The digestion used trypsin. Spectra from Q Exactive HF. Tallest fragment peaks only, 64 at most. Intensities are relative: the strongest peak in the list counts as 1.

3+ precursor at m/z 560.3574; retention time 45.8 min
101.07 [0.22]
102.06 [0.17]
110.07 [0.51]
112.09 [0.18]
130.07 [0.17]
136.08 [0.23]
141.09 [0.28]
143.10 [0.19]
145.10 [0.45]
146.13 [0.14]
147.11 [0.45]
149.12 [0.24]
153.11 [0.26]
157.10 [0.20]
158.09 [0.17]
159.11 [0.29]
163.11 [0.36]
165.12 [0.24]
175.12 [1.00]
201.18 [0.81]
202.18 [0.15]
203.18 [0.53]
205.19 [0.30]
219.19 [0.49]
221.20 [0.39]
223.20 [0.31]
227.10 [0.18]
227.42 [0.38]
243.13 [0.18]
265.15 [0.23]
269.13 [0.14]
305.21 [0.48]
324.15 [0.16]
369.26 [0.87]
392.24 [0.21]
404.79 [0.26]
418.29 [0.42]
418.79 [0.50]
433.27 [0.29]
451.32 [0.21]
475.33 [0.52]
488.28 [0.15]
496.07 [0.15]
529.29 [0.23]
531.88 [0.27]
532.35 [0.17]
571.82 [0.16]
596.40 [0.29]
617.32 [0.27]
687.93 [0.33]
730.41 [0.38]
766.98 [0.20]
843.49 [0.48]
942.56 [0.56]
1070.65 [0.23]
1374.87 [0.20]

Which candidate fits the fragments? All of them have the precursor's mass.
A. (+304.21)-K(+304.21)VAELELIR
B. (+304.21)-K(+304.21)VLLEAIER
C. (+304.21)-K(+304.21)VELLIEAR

B

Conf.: 0.99
Identified fragments: 102.06 Imm-E | 112.09 Imm-R-NH3 | 158.09 y1-NH3 | 175.12 y1 | 369.26 b1(2+) | 418.79 b2(2+) | 475.33 b3(2+) | 488.28 y4 | 531.88 b4(2+) | 596.40 b5(2+) | 617.32 y5 | 730.41 y6 | 843.49 y7 | 942.56 y8